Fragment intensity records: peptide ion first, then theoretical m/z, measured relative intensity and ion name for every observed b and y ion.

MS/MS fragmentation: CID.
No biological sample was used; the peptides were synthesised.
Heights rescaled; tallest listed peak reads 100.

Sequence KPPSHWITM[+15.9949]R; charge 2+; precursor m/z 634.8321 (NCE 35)
226.155 3 b2
410.240 1 b4
423.202 1 y3
430.216 2 y6^2+
473.732 1 y7^2+
474.259 2 b8^2+
522.258 11 y8^2+
536.286 5 y4
547.299 3 b5
570.785 100 y9^2+
722.365 5 y5
733.378 2 b6
846.462 2 b7
859.424 2 y6
946.456 5 y7
947.510 3 b8
1043.509 17 y8
1094.545 2 b9
1140.562 2 y9

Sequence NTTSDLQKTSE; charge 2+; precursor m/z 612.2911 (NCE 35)
216.098 40 b2
235.092 52 y2
317.146 8 b3
336.140 25 y3
353.193 2 y6^2+
404.178 5 b4
410.706 3 y7^2+
444.725 5 b8^2+
454.222 5 y8^2+
464.235 100 y4
495.249 13 b9^2+
504.746 27 y9^2+
519.205 27 b5
538.765 43 b10^2+
555.270 19 y10^2+
592.294 56 y5
632.289 18 b6
705.378 38 y6
760.347 40 b7
820.405 36 y7
888.442 42 b8
907.437 76 y8
989.490 100 b9
1008.484 82 y9
1076.522 49 b10

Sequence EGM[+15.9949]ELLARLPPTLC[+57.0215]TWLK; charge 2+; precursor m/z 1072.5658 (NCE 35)
707.354 10 y5
841.495 30 y14^2+
916.456 30 b8
942.971 20 b16^2+
999.513 40 b17^2+
1008.044 20 y17^2+
1018.539 40 y8
1029.540 90 b9
1115.592 100 y9
1228.676 20 y10
1384.777 10 y11
1437.777 20 b13
1455.814 10 y12

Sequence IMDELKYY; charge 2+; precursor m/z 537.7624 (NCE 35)
182.081 23 y1
245.132 13 b2
345.145 10 y2
358.187 2 y5^2+
360.159 4 b3
365.694 3 b6^2+
415.700 20 y6^2+
447.225 100 b7^2+
473.239 7 y3
481.220 3 y7^2+
489.201 5 b4
586.324 6 y4
602.285 6 b5
715.366 5 y5
730.380 7 b6
830.393 61 y6
893.444 66 b7
961.434 5 y7

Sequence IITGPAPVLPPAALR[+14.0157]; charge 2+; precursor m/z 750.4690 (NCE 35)
302.219 2 y2
328.223 1 b3
373.256 1 y3
385.245 2 b4
474.305 21 y9^2+
509.824 1 y10^2+
541.346 2 y5
553.334 21 b6
558.350 17 y11^2+
586.861 23 y12^2+
637.385 83 y13^2+
638.398 76 y6
650.387 1 b7
693.927 4 y14^2+
850.551 2 y8
862.540 30 b9
947.604 100 y9
1018.641 3 y10
1115.693 17 y11
1127.682 1 b12
1172.715 4 y12
1198.719 3 b13
1273.763 4 y13
1311.803 2 b14

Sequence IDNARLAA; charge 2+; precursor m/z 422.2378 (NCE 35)
161.092 11 y2
274.176 2 y3
342.195 6 b6^2+
377.714 100 b7^2+
570.299 4 b5
683.383 24 b6
754.421 3 b7

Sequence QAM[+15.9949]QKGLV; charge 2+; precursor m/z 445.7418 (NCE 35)
200.103 7 b2
231.170 10 y2
272.676 2 y5^2+
288.192 7 y3
302.150 2 b5^2+
330.660 7 b6^2+
346.194 18 y6^2+
347.138 13 b3
381.713 3 y7^2+
387.202 100 b7^2+
416.287 18 y4
475.197 3 b4
544.345 23 y5
603.292 3 b5
660.313 13 b6
691.381 20 y6
762.418 3 y7
773.397 25 b7

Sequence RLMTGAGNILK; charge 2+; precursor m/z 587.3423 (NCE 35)
260.197 26 y2
270.192 2 b2
315.673 3 b6^2+
344.184 4 b7^2+
373.281 7 y3
387.229 3 y8^2+
401.233 18 b3
457.747 48 b9^2+
487.324 13 y4
502.281 8 b4
509.292 3 y10^2+
514.289 4 b10^2+
544.345 5 y5
559.302 27 b5
615.382 5 y6
630.339 19 b6
672.404 3 y7
687.361 22 b7
773.452 6 y8
801.404 87 b8
904.492 3 y9
914.488 100 b9
1017.576 6 y10
1027.572 85 b10

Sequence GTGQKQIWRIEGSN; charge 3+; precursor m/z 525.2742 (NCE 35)
220.093 1 y2
277.114 8 y3
357.201 2 b7^2+
406.157 3 y4
431.214 2 y7^2+
450.240 5 b8^2+
472.251 11 b5
487.756 9 y8^2+
519.241 18 y5
528.291 2 b9^2+
551.786 2 y9^2+
584.833 14 b10^2+
600.310 3 b6
615.833 2 y10^2+
649.354 42 b11^2+
675.342 4 y6
677.865 23 b12^2+
679.862 2 y11^2+
708.373 17 y12^2+
713.394 10 b7
721.381 100 b13^2+
861.421 4 y7